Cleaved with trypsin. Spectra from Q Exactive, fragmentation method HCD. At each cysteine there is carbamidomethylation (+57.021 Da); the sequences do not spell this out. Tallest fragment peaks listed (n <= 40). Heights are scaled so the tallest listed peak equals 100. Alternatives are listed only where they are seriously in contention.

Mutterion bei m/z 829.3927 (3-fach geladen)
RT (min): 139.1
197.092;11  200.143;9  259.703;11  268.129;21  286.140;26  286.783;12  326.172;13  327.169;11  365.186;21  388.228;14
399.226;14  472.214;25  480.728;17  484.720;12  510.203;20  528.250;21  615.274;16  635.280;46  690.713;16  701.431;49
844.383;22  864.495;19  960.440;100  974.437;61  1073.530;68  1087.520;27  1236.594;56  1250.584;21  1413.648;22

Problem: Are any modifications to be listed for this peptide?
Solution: No modification to report.

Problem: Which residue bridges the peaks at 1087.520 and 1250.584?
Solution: The separation is 163.064, consistent with tyrosine (Y) at residue mass 163.063.

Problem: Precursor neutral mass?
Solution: The value is 2485.156 Da, the product of (m/z − 1.00728) and 3.

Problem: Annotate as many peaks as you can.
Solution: 365.186 is y3, 528.250 is y4, 974.437 is y8, 1087.520 is y9, 1250.584 is y10, 1413.648 is y11, 472.214 is b4, 635.280 is b5, 960.440 is b8, 480.728 is b8++, 1073.530 is b9, 1236.594 is b10, 326.172 is int(PID)

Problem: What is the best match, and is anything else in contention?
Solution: RAEDYPIDLYYLMDLSYSMK, probability 99%

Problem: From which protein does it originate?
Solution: Integrin beta-1 (Itgb1, P09055), residues 137 to 156.

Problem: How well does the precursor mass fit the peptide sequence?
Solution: Calculation gives m/z 829.3921, hence an error of +0.7 ppm.

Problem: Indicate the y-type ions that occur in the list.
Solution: y3, y4, y8, y9, y10 and y11.